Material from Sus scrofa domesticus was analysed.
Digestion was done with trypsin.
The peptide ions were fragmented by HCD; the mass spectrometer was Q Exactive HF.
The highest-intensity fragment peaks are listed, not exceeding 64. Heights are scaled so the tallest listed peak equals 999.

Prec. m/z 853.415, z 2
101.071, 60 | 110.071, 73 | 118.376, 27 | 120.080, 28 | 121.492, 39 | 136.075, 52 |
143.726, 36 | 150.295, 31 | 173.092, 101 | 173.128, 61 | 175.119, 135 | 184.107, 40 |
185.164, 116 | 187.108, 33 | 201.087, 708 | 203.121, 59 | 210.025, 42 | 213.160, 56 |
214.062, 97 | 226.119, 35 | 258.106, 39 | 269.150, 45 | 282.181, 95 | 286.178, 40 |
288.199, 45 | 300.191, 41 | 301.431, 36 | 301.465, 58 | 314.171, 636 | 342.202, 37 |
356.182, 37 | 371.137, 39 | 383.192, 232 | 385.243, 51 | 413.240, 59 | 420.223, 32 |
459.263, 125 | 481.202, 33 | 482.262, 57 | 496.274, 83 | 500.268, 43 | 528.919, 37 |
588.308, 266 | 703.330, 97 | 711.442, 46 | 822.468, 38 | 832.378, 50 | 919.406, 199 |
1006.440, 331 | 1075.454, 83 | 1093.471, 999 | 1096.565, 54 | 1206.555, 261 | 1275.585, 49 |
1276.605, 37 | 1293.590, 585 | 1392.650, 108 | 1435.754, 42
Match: AELVSISSSEDEGNLR
Certainty: 99%
Calculated monoisotopic mass: 1704.8166 Da
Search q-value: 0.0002
Neutral mass: 1704.815 Da
Stretches of unproven order: A1-E2, G13-N14
Peak labels:
101.071, 60 none | 110.071, 73 none | 118.376, 27 none | 120.080, 28 none | 121.492, 39 none | 136.075, 52 none |
143.726, 36 none | 150.295, 31 none | 173.092, 101 a2 | 173.128, 61 none | 175.119, 135 y1 | 184.107, 40 none |
185.164, 116 int(LV-CO) | 187.108, 33 int(VS) | 201.087, 708 b2 | 203.121, 59 none | 210.025, 42 none | 213.160, 56 int(LV) |
214.062, 97 none | 226.119, 35 none | 258.106, 39 none | 269.150, 45 none | 282.181, 95 int(LVS-H2O) | 286.178, 40 a3 |
288.199, 45 y2 | 300.191, 41 int(LVS) | 301.431, 36 none | 301.465, 58 none | 314.171, 636 b3 | 342.202, 37 int(ELV) |
356.182, 37 none | 371.137, 39 none | 383.192, 232 none | 385.243, 51 a4 | 413.240, 59 b4 | 420.223, 32 none |
459.263, 125 y4 | 481.202, 33 none | 482.262, 57 b5-H2O | 496.274, 83 none | 500.268, 43 b5 | 528.919, 37 none |
588.308, 266 y5 | 703.330, 97 y6 | 711.442, 46 none | 822.468, 38 none | 832.378, 50 y7 | 919.406, 199 y8 |
1006.440, 331 y9 | 1075.454, 83 y10-H2O | 1093.471, 999 y10 | 1096.565, 54 none | 1206.555, 261 y11 | 1275.585, 49 y12-H2O |
1276.605, 37 none | 1293.590, 585 y12 | 1392.650, 108 y13 | 1435.754, 42 none